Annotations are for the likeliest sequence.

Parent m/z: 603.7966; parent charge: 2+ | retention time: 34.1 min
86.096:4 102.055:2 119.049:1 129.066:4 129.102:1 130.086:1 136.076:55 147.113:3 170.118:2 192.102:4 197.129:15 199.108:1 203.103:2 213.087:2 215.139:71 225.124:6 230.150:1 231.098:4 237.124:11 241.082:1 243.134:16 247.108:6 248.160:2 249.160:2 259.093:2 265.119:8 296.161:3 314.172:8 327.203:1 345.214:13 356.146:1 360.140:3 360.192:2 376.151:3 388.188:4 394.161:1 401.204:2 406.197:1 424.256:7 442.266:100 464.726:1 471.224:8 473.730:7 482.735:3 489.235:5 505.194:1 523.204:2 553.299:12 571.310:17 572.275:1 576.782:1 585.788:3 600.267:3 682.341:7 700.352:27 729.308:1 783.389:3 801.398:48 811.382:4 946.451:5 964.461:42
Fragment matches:
- y1, 147.113
- y2, 248.160
- y3, 345.214
- y4, 442.266
- y5, 571.310
- y6, 700.352
- y7, 801.398
- y7++, 401.204
- y8, 964.461
- y8++, 482.735
- b2, 243.134
- b3, 406.197
- y1-H2O, 129.102
- y1-NH3, 130.086
- y2-H2O, 230.150
- y3-H2O, 327.203
- y4-H2O, 424.256
- y5-H2O, 553.299
- y6-H2O, 682.341
- y7-H2O, 783.389
- y8-H2O, 946.451
- y8-H2O++, 473.730
- b2-H2O, 225.124
- b3-H2O, 388.188
- b4-H2O, 489.235
- a1, 102.055
- a2, 215.139
- internal PT, 199.108
- internal TE-CO, 203.103
- internal TE-H2O, 213.087
- internal TE, 231.098
- internal YT-CO, 237.124
- internal EE-H2O, 241.082
- internal YT-H2O, 247.108
- internal EE, 259.093
- internal YT, 265.119
- internal PPT, 296.161
- internal EEP, 356.146
- internal TEE, 360.140
- internal YTE-H2O, 376.151
- internal YTE, 394.161
- internal YTEE, 523.204
- imm(L/I), 86.096
- imm(Y), 136.076
Matches:
- EIYTEEPPTK, probability 0.99
Elemental formula: C54H83N11O20
Calculated monoisotopic mass: 1205.5816 Da
Precursor error: -2.4 ppm
Intensity explained: 89%
Backbone bonds with an ion: 8 of 9
Cleavage: one end was not made by the enzyme
Order taken from the database: E1-I2

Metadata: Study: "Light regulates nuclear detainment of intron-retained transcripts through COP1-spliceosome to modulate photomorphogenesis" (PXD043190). Sample species: Arabidopsis thaliana. The sample: genotype: DCS2 overexpression (YFP tag); treatment: immunoprecipitation bait DCS2 (YFP tag). Digested with trypsin. Instrument: Orbitrap Fusion, HCD.